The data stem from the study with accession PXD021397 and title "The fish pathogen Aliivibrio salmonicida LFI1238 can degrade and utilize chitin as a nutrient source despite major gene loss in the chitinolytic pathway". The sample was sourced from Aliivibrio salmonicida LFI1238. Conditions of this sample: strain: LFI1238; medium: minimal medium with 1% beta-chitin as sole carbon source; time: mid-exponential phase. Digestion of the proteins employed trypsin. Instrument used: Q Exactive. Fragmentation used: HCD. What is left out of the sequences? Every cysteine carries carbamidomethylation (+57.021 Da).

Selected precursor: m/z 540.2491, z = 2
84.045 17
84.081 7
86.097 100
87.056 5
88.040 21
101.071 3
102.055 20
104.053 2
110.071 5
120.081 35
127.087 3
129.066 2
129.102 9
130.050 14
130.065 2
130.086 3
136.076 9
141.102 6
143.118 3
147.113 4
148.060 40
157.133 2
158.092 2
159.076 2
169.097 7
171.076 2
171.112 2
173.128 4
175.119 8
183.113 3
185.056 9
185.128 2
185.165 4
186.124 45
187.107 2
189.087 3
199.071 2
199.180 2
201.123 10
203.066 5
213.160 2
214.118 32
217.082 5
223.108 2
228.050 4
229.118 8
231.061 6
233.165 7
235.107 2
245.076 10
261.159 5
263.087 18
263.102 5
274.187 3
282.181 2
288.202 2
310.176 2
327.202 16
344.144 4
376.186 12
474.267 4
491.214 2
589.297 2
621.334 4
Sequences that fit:
1. NVLFDLDDE 99%
Modified residues: none; Monoisotopic mass: 1078.4819 Da; Cleavages seen: 6 of 8; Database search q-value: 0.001; Source protein: Flagellar motor switch protein FliM (fliM, B6EJD1); Residues: 335-343; Species: Aliivibrio salmonicida; Observed mass: 1078.484 Da; Residues whose order the peaks leave open: N1-V2, L6-D7
Peak identities:
ion	m/z
y1	148.060
y2	263.087
b2	214.118
b3	327.202
b4	474.267
b5	589.297
y1-18	130.050
y2-18	245.076
b3-17	310.176
a1	87.056
a2	186.124
internal VL-28	185.165
internal DL-28	201.123
internal DD-28	203.066
internal VL	213.160
internal DL	229.118
internal DD	231.061
internal LF-28	233.165
internal FD-28	235.107
internal LF	261.159
internal FD	263.102
internal DLD	344.144
internal LFD	376.186
internal FDLD	491.214
immonium E-18	84.045
immonium L/I	86.097
immonium D	88.040
immonium E	102.055
immonium F	120.081